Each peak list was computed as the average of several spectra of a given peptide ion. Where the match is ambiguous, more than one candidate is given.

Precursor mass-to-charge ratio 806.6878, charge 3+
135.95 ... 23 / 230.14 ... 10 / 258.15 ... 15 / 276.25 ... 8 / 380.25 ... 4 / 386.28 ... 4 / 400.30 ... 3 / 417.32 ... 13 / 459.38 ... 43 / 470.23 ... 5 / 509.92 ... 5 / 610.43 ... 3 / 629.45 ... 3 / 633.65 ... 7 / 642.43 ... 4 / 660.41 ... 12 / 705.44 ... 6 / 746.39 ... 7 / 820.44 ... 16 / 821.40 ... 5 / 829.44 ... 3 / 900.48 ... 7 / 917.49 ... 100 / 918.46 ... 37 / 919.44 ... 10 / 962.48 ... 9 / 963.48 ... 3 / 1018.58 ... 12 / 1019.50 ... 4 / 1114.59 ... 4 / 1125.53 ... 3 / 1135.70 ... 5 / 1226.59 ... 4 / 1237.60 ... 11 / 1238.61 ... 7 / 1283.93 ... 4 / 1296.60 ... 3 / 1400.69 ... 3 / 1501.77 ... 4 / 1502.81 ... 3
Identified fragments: y3 at 417.32 | y5 at 660.41 | y6 at 820.44 | y7 at 917.49 | y7^2 at 459.38 | y8 at 1018.58 | y8^2 at 509.92 | y10 at 1296.60 | b2 at 276.25 | b10 at 1237.60 | b11 at 1400.69 | b12 at 1501.77 | y3-17 at 400.30 | y5-18 at 642.43 | y7-17 at 900.48 | b10-18^2 at 610.43 | y6 13C at 821.40 | y7 13C at 918.46 | y8 13C at 1019.50 | b10 13C at 1238.61 | b12 13C at 1502.81
Top candidate: FKPC(+57.02)PDLYTDYTPC(+57.02)QDQNR
Chance of being right: 99%
Mods: carbamidomethylation on C4 and carbamidomethylation on C14; Molecular formula: C104H152N28O35S2; Theoretical neutral mass: 2417.0416 Da; Bond coverage: 8 of 18

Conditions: Sample species: Zea mays. The technique used to fragment the peptides was HCD. Fragments were measured at unit resolution, so match them within 0.5 m/z.